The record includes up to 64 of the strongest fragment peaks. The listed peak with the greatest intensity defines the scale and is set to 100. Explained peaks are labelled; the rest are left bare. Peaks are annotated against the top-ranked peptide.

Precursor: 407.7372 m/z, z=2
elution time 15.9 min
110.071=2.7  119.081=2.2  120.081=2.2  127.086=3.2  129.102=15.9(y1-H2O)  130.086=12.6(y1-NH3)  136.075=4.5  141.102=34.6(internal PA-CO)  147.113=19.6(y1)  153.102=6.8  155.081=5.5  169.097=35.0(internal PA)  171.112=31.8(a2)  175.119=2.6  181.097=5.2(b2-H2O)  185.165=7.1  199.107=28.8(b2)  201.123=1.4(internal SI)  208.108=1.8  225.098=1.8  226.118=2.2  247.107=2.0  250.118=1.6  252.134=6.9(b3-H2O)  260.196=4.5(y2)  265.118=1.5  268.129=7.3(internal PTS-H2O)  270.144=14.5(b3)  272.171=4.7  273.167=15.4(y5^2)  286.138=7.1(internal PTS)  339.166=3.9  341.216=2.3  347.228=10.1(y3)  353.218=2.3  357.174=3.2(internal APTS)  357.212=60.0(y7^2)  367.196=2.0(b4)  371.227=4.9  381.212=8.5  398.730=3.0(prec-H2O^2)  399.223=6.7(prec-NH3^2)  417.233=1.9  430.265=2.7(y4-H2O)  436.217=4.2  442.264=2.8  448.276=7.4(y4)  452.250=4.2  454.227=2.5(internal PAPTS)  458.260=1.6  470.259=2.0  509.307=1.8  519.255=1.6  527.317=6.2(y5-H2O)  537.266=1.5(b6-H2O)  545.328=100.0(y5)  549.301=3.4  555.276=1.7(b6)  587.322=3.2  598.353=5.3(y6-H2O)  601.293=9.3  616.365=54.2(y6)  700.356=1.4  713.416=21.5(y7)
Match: TPAPTSIK
Confidence: near certain, 99%
Formula: C36H63N9O12; Theoretical neutral mass: 813.4596 Da; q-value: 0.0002

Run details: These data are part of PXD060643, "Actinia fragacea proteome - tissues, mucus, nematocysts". Species: Actinia fragacea. Sample details: material: nematocysts; extract: SDT buffer protein extract, trypsin digest. Cleavage enzyme: trypsin. Which instrument? Q Exactive HF.